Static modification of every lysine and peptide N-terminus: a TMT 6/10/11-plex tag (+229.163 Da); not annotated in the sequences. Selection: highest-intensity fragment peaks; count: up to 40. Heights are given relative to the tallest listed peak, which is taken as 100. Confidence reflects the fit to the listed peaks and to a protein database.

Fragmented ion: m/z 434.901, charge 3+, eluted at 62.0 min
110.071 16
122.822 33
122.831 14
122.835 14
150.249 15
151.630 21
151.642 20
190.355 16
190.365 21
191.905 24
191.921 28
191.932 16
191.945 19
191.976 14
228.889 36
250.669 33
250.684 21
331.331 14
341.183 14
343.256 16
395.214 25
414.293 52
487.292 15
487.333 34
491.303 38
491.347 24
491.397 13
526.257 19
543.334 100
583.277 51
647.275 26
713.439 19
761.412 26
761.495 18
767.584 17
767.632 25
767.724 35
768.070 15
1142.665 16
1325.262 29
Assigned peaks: 647.28: y5; 343.26: b1; 414.29: b2; 543.33: b3; 713.44: b5; 395.21: y3-64; 526.26: y4-64; 583.28: y5-64; 110.07: imm H
ID: IAELGMM[Oxidation]HR (moderate, 65%); or IAELGM[Oxidation]MHR (very weak, 30%)
The fragments leave the site open.
Protein: Threonine--tRNA ligase (thrS, A0AAP8J2L2)
Position in protein: 355-363
Precursor neutral mass: 1301.681 Da

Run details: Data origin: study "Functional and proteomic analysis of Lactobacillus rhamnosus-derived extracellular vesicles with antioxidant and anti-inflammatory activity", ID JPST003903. The sample under study is from Lacticaseibacillus rhamnosus. Recorded for this sample: strain: BS-Pro-8 (KCTC 15876BP); material: bacterial vesicles (extracellular vesicles and cell-derived vesicles, pooled); method: TMT 6-plex, nano-LC C18, Orbitrap Exploris 480; tmt channels: extracellular vesicles and cell-derived vesicles. The peptides come from proteins digested with trypsin. Precursors were fragmented using HCD.